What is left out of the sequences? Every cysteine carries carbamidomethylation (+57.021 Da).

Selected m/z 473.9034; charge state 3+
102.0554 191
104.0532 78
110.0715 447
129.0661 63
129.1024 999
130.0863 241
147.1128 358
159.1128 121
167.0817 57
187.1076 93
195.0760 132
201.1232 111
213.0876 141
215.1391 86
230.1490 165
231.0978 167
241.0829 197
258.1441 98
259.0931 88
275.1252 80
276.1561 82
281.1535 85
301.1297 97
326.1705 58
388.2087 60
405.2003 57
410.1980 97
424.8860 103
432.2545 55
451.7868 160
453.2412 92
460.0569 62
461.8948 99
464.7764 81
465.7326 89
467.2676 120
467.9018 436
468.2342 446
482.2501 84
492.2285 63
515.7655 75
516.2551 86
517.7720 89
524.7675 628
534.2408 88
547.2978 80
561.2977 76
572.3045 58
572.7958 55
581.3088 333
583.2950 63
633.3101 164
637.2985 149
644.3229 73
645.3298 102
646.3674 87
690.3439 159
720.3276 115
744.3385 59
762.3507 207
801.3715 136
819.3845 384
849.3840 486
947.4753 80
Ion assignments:
mz,ion
147.1128,y1
276.1561,y2
432.2545,y3
561.2977,y4
281.1535,y4^2+
690.3439,y5
819.3845,y6
410.1980,y6^2+
947.4753,y7
524.7675,y8^2+
581.3088,y9^2+
259.0931,b2
637.2985,b10^2+
129.1024,y1-H2O
130.0863,y1-NH3
258.1441,y2-H2O
801.3715,y6-H2O
465.7326,y7-NH3^2+
515.7655,y8-H2O^2+
516.2551,y8-NH3^2+
572.3045,y9-H2O^2+
572.7958,y9-NH3^2+
241.0829,b2-H2O
102.0554,a1
231.0978,a2
467.9018,precursor-H2O^3+
468.2342,precursor-NH3^3+
215.1391,int IT
230.1490,int TK
Sequences that fit:
1. EEITKEEEREK [firm]
Mods: none
Molecular formula: C58H98N16O25
Theoretical neutral mass: 1418.6889 Da
Explained intensity: 60%
Protein: RNA-binding protein 26 (RBM26, Q5T8P6)
Location: 108-118
Neutral mass: 1418.688 Da
Stretches of unproven order: none

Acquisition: Taxonomy: Homo sapiens. Recorded for this sample: strain: U2OS; treatment: untreated; time: 0 h; extract: His10-SUMO-2 conjugate purification (denaturing). Enzyme used for proteolysis: trypsin. Frag. method: HCD.